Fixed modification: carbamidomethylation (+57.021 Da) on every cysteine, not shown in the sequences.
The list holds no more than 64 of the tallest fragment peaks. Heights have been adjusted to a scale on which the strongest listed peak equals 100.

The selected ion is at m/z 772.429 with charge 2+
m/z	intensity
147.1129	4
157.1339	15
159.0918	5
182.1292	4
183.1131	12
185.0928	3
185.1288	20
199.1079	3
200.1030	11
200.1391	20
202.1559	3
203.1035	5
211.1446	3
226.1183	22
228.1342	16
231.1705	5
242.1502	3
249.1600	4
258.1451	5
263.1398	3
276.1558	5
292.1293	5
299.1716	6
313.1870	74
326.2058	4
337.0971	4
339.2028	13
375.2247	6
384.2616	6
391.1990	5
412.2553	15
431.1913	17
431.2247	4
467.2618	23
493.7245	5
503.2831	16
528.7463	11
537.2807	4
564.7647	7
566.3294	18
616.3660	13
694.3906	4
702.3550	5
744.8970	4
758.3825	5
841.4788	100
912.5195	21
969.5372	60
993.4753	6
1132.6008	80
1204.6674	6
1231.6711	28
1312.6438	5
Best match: LAQVYGAPQLQVEK
Est. probability: 0.99
Modifications: none
Elemental formula: C70H114N18O21
Theoretical neutral mass: 1542.8406 Da
Intensity explained: 82%
Bond coverage: 11 of 13
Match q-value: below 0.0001
From protein: Alpha-1,3-mannosyl-glycoprotein 2-beta-N-acetylglucosaminyltransferase (Mgat1, P27808)
Protein's organism: Mus musculus
Precursor neutral mass: 1542.843 Da
Residues the ladder does not order: L1-A2, P8-Q9
Peak labels:
| m/z | ion |
|---|---|
| 841.4788 | y7 |
| 1132.6008 | y10 |
| 313.1870 | b3 |
| 969.5372 | y9 |
| 1231.6711 | y11 |
| 467.2618 | internal-PQLQ |
| 226.1183 | internal-PQ |
| 912.5195 | y8 |
| 200.1391 | internal-QV-CO |
| 185.1288 | b2 |
| 566.3294 | internal-PQLQV |
| 503.2831 | y4 |
| 228.1342 | internal-QV |
| 412.2553 | b4 |
| 157.1339 | a2 |
| 339.2028 | internal-PQL |
| 616.3660 | y5 |
| 200.1030 | internal-AQ |
| 299.1716 | internal-AQV |
| 375.2247 | y3 |
| 384.2616 | a4 |
| 292.1293 | internal-YGA |
| 258.1451 | y2-H2O |
| 391.1990 | internal-QVY |
| 276.1558 | y2 |
| 147.1129 | y1 |
| 242.1502 | internal-QL |
| 263.1398 | internal-VY |

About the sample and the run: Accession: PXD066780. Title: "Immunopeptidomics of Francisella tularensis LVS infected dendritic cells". Digestion enzyme: none used. Which instrument? Q Exactive.